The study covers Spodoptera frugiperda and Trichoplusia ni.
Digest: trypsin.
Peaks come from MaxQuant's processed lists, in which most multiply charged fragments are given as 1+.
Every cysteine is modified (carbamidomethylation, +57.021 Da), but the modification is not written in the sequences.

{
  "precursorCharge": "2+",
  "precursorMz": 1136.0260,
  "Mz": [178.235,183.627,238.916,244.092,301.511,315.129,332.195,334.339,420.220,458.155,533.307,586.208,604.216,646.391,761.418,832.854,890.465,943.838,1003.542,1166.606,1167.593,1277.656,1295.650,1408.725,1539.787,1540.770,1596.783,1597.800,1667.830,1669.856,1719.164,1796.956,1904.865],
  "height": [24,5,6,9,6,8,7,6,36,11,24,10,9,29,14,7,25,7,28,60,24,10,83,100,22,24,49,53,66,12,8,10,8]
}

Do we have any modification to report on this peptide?
No reportable modification.

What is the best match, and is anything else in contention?
STGDNEAGMLEYLEDIIGTSR
Certainty: 99%
Alternatives: n/a

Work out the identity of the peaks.
244.09 internal-NE, 315.13 internal-NEA, 420.22 y4, 458.16 b5-NH3, 533.31 y5, 586.21 b6-H2O, 604.22 b6, 646.39 y6, 761.42 y7, 890.47 y8, 1003.54 y9, 1166.61 y10, 1277.66 y11-H2O, 1295.65 y11, 1408.73 y12, 1539.79 y13, 1596.78 y14, 1667.83 y15

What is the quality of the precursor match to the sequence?
Error +0.1 ppm vs. calculated m/z 1136.0259.

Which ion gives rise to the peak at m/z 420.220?
That peak, m/z 420.220, is y4: the last 4 residues (GTSR), charge 1+.

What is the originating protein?
Structural maintenance of chromosomes protein (LOC113499145, A0A7E5W3U5, Trichoplusia ni), residues 231 to 251.